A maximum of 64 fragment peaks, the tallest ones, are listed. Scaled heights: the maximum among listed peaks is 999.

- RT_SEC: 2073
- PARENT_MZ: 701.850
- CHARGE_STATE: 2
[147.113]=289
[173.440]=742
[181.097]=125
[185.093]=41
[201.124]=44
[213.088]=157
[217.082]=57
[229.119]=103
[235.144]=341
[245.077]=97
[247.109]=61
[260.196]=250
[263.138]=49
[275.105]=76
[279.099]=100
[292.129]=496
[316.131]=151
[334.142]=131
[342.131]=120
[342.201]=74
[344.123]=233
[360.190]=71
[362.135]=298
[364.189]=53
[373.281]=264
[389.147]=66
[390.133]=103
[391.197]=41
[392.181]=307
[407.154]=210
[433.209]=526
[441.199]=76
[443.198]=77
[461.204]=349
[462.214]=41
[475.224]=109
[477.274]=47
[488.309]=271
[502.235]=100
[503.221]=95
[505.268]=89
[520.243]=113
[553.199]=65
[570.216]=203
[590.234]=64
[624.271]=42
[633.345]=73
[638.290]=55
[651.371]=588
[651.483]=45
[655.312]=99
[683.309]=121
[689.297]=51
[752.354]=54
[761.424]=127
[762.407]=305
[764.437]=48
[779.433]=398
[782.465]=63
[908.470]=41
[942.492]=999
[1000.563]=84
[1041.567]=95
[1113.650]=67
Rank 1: [Gln->pyro-Glu]-QSYVYQYDLLK
Chance of being right: 0.99
Runners-up: -
Modifications: cyclisation to pyroglutamate on the N-terminus
Formula: C67H95N13O20
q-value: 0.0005
Protein match: Pyruvate:ferredoxin oxidoreductase (pfo, Q183B6)
Residues: 491-501
Precursor neutral mass: 1401.685 Da
Order taken from the database: Q1-Y3
Peak labels:
y1+ 147.113
DL-CO internal 201.124
DL internal 229.119
YV-CO internal 235.144
y2+ 260.196
YV internal 263.138
YD internal 279.099
YQ internal 292.129
a3+ 334.142
DLL internal 342.201
b3-H2O+ 344.123
b3+ 362.135
y3+ 373.281
VYQ internal 391.197
YDL internal 392.181
QYD internal 407.154
a4+ 433.209
b4-H2O+ 443.198
b4+ 461.204
y4+ 488.309
YDLL internal 505.268
QYDL internal 520.243
YQYD internal 570.216
b5+ 624.271
y5+ 651.371
y6-H2O+ 761.424
y6-NH3+ 762.407
y6+ 779.433
y7+ 942.492
y8+ 1041.567

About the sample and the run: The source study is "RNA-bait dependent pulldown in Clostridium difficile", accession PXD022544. The sample was obtained from Clostridioides difficile 630. Sample conditions: strain: 630; material: cell lysate; extract: RNA-bait pull-down eluate (streptavidin beads). Enzyme used for proteolysis: trypsin. The mass spectrometer used was Orbitrap Fusion, with HCD as the fragmentation method.